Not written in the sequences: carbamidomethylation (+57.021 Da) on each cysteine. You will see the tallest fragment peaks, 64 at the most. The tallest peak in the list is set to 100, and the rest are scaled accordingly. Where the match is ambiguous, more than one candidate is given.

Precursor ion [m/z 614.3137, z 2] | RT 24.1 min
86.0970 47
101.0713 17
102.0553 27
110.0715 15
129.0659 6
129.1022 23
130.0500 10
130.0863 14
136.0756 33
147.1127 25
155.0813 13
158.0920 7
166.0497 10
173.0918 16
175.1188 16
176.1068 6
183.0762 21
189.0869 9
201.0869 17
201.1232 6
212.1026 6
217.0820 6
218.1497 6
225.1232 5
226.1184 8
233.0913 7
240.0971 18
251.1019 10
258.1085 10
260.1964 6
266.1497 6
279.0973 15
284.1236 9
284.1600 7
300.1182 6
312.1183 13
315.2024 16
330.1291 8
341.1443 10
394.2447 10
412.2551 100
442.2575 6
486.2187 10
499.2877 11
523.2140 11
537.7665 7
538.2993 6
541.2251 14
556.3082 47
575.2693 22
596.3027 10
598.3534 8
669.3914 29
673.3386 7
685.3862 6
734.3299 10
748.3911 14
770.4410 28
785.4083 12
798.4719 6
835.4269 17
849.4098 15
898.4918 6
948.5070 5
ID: EAEQTLGSPPAK
ID confidence: 0.99
Also possible: none in contention
Modified residues: none | Formula: C52H86N14O20 | Calculated mass: 1226.6143 Da | Taxon: Sparus aurata | Residues the ladder does not order: E1-A2
Peak labels: 86.0970: imm. L/I, 101.0713: imm. Q, 102.0553: a1, 129.1022: y1-H2O, 130.0863: y1-NH3, 147.1127: y1, 173.0918: a2, 183.0762: b2-H2O, 201.0869: b2, 201.1232: y2-NH3, 218.1497: y2, 240.0971: internal EQ-H2O, 258.1085: internal EQ, 266.1497: internal PPA, 312.1183: b3-H2O, 315.2024: y3, 330.1291: b3, 394.2447: y4-H2O, 412.2551: y4, 499.2877: y5, 538.2993: y6-H2O, 541.2251: b5-H2O, 556.3082: y6, 669.3914: y7, 770.4410: y8, 898.4918: y9

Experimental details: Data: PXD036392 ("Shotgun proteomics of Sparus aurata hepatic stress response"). Organism(s): Sparus aurata. Recorded for this sample: material: liver; trial: overcrowding; time: 54 days. The peptides result from digestion with trypsin. The measurements were made on Q Exactive.